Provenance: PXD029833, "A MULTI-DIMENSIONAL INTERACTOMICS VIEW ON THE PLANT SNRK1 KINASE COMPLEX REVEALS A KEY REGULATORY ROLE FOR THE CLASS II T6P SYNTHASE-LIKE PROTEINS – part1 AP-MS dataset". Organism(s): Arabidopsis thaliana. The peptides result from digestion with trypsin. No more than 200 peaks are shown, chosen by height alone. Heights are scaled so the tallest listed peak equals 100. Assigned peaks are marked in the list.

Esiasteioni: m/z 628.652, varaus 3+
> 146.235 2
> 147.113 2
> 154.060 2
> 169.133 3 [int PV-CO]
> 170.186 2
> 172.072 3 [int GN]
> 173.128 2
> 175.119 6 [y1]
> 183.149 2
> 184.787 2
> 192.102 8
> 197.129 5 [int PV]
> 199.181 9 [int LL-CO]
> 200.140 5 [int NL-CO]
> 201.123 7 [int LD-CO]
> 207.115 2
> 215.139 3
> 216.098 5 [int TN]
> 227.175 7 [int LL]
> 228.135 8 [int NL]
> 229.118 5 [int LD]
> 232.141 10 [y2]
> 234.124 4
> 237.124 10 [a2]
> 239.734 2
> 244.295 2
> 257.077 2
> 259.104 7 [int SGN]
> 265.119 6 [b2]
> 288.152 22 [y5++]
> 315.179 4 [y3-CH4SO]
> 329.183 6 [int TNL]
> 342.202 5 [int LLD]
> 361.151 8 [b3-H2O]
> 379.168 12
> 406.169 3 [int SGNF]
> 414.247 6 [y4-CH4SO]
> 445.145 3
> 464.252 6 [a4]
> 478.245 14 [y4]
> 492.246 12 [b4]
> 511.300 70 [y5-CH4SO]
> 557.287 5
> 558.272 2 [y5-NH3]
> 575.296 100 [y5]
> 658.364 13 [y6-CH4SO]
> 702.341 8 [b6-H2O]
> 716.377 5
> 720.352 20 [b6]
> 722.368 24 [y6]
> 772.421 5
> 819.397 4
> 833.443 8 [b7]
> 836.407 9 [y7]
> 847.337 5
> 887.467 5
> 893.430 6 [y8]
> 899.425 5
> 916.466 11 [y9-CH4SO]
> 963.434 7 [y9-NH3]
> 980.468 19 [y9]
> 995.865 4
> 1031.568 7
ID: YTNLLDLASGNFPVM[+15.9949]GR, 99%
PTMs: oxidation on M15
Formula: C83H130N22O26S
Calculated mass: 1882.9247 Da
Backbone bonds with an ion: 12 of 16
Taxon: Arabidopsis thaliana
Peptide ends: one end was not made by the enzyme
Residues whose order the peaks leave open: Y1-T2, N3-L4, L5-D6, V14-M15